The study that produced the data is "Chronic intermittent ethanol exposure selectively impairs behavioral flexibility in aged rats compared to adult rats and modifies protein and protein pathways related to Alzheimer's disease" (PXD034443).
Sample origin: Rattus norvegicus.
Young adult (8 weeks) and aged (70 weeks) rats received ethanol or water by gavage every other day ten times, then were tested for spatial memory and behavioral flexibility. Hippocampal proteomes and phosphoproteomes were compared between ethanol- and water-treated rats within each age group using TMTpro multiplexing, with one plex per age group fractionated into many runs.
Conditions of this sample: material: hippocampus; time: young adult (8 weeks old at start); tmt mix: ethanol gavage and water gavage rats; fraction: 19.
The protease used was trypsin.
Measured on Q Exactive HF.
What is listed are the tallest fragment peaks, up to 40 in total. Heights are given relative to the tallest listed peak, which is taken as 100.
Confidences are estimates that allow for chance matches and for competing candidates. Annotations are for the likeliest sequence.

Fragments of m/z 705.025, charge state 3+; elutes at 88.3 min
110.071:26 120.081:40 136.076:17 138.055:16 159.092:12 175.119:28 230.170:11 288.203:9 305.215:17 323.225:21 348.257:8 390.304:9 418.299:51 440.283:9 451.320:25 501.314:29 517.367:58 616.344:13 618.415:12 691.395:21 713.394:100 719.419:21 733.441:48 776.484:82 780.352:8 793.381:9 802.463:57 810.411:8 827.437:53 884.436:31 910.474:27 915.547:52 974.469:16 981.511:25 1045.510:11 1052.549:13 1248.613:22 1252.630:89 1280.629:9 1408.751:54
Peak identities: y1+ +R (175.119) | y2+ +L (288.203) | y4+ +NV (501.314) | y5+ +D (616.344) | y6+ +P (713.394) | y7+ +N (827.437) | y8+ +M[Oxidation] (974.469) | y9+ +A (1045.510) | b1+ +[TMTpro]-L (418.299) | b2+ +V (517.367) | b3+ +T (618.415) | b4+ +D (733.441) | b5+ +C[Trioxidation] (884.436) | y7-NH3+ (810.411) | y8-CH4SO+ (910.474) | y9-CH4SO+ (981.511) | y10-CH4SO+ (1052.549) | a1+ (390.304) | intact tag (305.215)
Candidate peptides:
1) [TMTpro]-LVTDC[Trioxidation]IAAM[Oxidation]NPDNVLR [0.90]
Modifications: a TMTpro tag on the N-terminus, trioxidation on C5 and oxidation on M9
Calculated mass: 2112.0516 Da
Matched intensity: 48%
Neutral mass: 2112.053 Da